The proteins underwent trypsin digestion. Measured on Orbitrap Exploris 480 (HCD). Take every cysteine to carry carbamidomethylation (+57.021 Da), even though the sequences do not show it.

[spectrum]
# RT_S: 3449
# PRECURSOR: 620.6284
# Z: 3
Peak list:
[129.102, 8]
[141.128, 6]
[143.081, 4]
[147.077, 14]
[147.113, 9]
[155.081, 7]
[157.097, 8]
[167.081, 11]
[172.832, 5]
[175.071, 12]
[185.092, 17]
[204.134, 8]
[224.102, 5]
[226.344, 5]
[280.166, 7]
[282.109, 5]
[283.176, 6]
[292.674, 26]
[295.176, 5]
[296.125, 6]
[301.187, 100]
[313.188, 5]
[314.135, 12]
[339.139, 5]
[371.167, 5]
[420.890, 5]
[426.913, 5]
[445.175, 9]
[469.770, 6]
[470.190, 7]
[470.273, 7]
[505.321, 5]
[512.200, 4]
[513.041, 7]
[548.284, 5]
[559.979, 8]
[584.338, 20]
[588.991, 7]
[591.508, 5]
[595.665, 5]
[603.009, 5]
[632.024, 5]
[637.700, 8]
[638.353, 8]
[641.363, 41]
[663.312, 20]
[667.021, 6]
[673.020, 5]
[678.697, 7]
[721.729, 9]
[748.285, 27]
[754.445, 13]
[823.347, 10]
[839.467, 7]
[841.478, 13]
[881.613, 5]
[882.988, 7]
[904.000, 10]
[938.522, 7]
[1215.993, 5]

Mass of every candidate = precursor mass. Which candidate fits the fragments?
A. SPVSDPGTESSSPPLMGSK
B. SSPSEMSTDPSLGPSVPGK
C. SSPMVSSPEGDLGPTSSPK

Option: B; peptide: SSPSEMSTDPSLGPSVPGK.

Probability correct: 0.99
What each peak is: 147.113 = y1; 204.134 = y2; 301.187 = y3; 584.338 = y6; 292.674 = y6++; 641.363 = y7; 754.445 = y8; 841.478 = y9; 938.522 = y10; 469.770 = y10++; 175.071 = b2; 129.102 = y1-H2O; 283.176 = y3-H2O; 470.190 = b5-H2O; 147.077 = a2; 155.081 = internal GP; 157.097 = internal SP-CO; 167.081 = internal SP-H2O; 185.092 = internal SP; 296.125 = internal PSE-H2O; 314.135 = internal PSE; 445.175 = internal PSEM; 470.273 = y10++ isotope